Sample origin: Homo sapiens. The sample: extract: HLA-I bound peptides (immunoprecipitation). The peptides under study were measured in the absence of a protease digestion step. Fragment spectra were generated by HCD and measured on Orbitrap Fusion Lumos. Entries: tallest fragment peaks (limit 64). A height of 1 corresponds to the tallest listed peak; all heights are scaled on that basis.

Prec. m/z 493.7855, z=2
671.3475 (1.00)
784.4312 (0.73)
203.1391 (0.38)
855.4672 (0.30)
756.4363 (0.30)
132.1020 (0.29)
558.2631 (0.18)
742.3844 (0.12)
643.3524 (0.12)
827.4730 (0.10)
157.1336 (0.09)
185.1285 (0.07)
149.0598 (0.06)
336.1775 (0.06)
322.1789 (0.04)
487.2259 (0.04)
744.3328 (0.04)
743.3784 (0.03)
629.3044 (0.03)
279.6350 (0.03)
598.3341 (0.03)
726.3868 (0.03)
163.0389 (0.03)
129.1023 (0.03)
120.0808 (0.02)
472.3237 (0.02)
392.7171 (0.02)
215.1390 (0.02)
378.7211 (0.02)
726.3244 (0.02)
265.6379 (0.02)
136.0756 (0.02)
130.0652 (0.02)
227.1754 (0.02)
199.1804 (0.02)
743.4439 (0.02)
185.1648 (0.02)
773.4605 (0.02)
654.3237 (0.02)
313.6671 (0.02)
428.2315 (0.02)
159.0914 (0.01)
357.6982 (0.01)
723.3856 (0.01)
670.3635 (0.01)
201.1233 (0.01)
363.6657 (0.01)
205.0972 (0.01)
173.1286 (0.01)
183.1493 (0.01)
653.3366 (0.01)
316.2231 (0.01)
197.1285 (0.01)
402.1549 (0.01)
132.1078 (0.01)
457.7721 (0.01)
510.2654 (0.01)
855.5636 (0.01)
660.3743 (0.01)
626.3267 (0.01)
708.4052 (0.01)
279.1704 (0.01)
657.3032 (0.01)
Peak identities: {"132.1020": "y1 +L", "203.1391": "y2 +A", "316.2231": "y3 +I", "487.2259": "b4", "558.2631": "b5 +A", "279.6350": "b5++", "671.3475": "b6 +L", "336.1775": "b6++", "784.4312": "b7 +I", "392.7171": "b7++", "855.4672": "b8 +A", "185.1285": "y2-H2O", "653.3366": "b6-H2O", "654.3237": "b6-NH3", "643.3524": "a6", "756.4363": "a7", "827.4730": "a8", "199.1804": "LI-CO internal", "227.1754": "LI internal"}
Best hit: SRNEALIAL, probability 99%
Elemental formula: C42H75N13O14; Precursor error: +0.8 ppm; Share of listed intensity explained: 78%; Cleavages seen: 5 of 8; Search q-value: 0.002; Measured neutral mass: 985.556 Da; Residues whose order the peaks leave open: S1-E4